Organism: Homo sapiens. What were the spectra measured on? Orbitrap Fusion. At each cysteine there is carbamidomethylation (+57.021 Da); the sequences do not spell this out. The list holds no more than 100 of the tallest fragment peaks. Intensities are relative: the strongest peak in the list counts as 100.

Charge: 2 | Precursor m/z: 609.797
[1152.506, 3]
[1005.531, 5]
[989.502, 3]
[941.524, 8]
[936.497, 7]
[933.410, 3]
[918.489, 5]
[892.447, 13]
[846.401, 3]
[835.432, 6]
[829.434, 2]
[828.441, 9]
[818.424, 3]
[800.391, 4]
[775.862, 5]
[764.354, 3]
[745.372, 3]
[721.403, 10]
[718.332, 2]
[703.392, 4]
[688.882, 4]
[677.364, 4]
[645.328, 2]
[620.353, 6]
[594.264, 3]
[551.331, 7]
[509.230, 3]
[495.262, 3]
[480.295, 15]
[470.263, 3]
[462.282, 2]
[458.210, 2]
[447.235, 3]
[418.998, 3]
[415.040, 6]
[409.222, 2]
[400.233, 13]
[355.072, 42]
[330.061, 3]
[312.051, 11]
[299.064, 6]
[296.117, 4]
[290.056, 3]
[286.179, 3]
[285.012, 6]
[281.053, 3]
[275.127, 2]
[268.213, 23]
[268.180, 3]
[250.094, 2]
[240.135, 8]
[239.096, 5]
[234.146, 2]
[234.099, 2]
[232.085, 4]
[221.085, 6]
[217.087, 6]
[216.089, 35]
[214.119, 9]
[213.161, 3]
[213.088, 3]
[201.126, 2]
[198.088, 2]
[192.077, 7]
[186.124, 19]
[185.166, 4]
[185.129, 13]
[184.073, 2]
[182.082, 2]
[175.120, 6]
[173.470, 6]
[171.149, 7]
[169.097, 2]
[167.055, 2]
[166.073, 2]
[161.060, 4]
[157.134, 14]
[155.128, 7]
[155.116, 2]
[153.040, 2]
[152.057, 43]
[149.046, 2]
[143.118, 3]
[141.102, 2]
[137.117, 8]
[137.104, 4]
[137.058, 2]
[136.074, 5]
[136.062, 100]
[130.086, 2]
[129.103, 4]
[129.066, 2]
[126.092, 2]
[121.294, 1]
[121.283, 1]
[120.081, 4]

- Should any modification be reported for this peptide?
  Yes - phosphorylation on S6 and a heavy SILAC label on K11.

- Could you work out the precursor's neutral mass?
  1217.579 Da, i.e. (m/z − 1.00728) × 2.

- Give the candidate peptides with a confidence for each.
  - LATNTS[Phospho]APDLK[Label:13C(6)15N(2)] (98%)

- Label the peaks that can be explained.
  155.128 → y1
268.213 → y2
480.295 → y4
551.331 → y5
718.332 → y6
933.410 → y8
185.129 → b2
286.179 → b3
137.117 → y1-H2O
462.282 → y4-H2O
620.353 → y6-H3PO4
721.403 → y7-H3PO4
835.432 → y8-H3PO4
458.210 → y8-H2O++
936.497 → y9-H3PO4
509.230 → y9-NH3++
157.134 → a2

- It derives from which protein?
  Microtubule-associated protein 4 (MAP4, P27816), residues 923 to 933.

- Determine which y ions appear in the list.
  y1, y2, y4, y5, y6 and y8.

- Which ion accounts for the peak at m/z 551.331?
  Ion y5 is the peak at m/z 551.331: the last 5 residues (APDLK), charge 1+.

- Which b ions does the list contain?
  b2 and b3.